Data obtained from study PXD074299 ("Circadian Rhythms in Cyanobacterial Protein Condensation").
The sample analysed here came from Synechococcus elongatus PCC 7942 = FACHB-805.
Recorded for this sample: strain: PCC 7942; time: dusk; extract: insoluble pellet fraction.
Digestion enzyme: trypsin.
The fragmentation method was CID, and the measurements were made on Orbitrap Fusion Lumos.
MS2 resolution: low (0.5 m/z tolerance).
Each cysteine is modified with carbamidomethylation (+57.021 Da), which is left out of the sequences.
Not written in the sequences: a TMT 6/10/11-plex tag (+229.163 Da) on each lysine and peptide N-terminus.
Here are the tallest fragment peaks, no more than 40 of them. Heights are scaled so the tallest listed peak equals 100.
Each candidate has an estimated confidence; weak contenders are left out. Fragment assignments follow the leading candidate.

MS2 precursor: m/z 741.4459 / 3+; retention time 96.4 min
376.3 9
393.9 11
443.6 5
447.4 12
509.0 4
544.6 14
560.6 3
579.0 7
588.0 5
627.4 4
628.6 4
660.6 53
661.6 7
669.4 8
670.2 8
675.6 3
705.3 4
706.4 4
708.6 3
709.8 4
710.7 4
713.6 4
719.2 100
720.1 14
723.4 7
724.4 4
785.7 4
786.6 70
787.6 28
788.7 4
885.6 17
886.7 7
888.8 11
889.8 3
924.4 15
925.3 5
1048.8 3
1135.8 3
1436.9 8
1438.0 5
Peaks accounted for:
376.3,y1
393.9,y5²⁺
447.4,y2
509.0,b8²⁺
544.6,b9²⁺
560.6,y3
579.0,b10-H2O²⁺
588.0,b10²⁺
660.6,y10²⁺
669.4,b11²⁺
719.2,b12²⁺
786.6,y5
787.6,y5 isotope
885.6,y6
886.7,y6 isotope
888.8,b15²⁺
924.4,b16²⁺
1048.8,y7
1135.8,y8
1436.9,b12
1438.0,b12 isotope
Putative peptide: AVYLGIGLASYVPELAK, 99%
PTMs: only the fixed ones | Theoretical neutral mass: 2221.3128 Da | Precursor mass error: +1.4 ppm | Intensity explained: 81% | Protein match: Uncharacterized protein (Synpcc7942_2380, Q31KK9) | Location: 11-27 | Neutral mass: 2221.316 Da